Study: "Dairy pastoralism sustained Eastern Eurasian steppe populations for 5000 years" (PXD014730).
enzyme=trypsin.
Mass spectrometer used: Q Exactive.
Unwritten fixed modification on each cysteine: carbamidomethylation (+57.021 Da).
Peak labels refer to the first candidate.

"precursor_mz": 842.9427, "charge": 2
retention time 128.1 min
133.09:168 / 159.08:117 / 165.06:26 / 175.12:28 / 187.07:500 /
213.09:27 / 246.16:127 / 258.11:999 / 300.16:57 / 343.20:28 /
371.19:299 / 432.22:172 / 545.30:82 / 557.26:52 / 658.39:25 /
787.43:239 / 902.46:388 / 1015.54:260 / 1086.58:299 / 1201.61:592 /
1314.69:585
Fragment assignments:
y1 +R: 175.12
y2 +A: 246.16
y4 +GE: 432.22
y5 +L: 545.30
y6 +L: 658.39
y7 +E: 787.43
y8 +D: 902.46
y9 +I: 1015.54
y10 +A: 1086.58
y11 +D: 1201.61
y12 +L: 1314.69
b2 +DA: 187.07
b3 +A: 258.11
b4 +I: 371.19
a2: 159.08
a4: 343.20
internal-LDA: 300.16
Ranking:
  DAAILDAIDELLGEAR (secure)
Chemical formula: C72H121N19O27; Backbone bonds with an ion: 13 of 15